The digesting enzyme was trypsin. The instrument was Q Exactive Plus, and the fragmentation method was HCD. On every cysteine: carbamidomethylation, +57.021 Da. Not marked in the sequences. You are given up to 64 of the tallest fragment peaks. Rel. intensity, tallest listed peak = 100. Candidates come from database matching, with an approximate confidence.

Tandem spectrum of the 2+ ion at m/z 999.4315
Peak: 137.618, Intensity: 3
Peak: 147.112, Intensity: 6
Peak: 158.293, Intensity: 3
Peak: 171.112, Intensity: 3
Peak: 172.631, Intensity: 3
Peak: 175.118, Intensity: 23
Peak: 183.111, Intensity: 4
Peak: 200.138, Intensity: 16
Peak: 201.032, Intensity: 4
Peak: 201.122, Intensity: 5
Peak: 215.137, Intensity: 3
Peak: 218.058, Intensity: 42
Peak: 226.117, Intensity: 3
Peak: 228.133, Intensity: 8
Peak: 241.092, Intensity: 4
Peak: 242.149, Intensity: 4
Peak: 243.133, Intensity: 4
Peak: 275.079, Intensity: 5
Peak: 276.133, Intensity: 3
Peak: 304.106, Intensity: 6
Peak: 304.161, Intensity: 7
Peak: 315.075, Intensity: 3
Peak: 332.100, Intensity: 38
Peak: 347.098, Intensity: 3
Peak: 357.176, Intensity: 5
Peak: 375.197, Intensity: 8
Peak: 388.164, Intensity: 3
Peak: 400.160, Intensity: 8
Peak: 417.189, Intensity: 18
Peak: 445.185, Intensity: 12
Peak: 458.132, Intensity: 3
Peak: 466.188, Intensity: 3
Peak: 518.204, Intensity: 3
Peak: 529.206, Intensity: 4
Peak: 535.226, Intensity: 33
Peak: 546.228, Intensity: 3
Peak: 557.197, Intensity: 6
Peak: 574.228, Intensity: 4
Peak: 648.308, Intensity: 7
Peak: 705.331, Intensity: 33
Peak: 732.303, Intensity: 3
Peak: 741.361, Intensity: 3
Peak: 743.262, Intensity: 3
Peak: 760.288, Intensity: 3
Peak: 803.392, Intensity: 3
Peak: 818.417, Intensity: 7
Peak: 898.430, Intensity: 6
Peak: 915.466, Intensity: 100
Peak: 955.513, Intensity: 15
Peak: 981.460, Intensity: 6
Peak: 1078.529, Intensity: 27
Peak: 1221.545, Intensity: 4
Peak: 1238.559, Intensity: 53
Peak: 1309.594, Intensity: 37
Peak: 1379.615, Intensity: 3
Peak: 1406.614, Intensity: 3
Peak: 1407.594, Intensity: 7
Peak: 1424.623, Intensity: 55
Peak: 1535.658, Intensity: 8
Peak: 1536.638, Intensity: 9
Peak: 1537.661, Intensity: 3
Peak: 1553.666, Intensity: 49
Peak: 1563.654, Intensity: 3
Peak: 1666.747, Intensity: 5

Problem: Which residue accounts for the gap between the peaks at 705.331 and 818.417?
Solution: The gap comes to 113.086. The residue that fits is leucine or isoleucine (L/I), residue mass 113.084.

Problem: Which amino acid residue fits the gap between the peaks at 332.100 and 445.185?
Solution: Measured gap 113.085 versus residue mass 113.084: a match to leucine or isoleucine (L/I).

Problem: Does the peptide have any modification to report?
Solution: Yes. Present: deamidation on N6.

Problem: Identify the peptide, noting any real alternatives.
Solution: GCNIEN(deam)ACYPLGICAER, 99%

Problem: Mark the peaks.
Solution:
175.118  y1
304.161  y2
375.197  y3
535.226  y4
648.308  y5
705.331  y6
818.417  y7
915.466  y8
1078.529  y9
1238.559  y10
1309.594  y11
1424.623  y12
1553.666  y13
1666.747  y14
218.058  b2
332.100  b3
445.185  b4
574.228  b5
760.288  b7
518.204  y4-NH3
1406.614  y12-H2O
1407.594  y12-NH3
1535.658  y13-H2O
1536.638  y13-NH3
315.075  b3-NH3
557.197  b5-NH3
743.262  b7-NH3
304.106  a3
417.189  a4
546.228  a5
171.112  internal-LG
200.138  internal-NI-CO
215.137  internal-IE-CO
228.133  internal-NI
243.133  internal-IE
275.079  internal-CN
347.098  internal-N(deam)AC
357.176  internal-NIE
388.164  internal-CNI

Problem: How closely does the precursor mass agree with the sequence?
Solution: m/z calculated: 999.4293. Resulting error: +2.2 ppm.

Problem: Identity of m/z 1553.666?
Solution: The ion y13 accounts for m/z 1553.666: the last 13 residues (ENACYPLGICAER), charge 1+.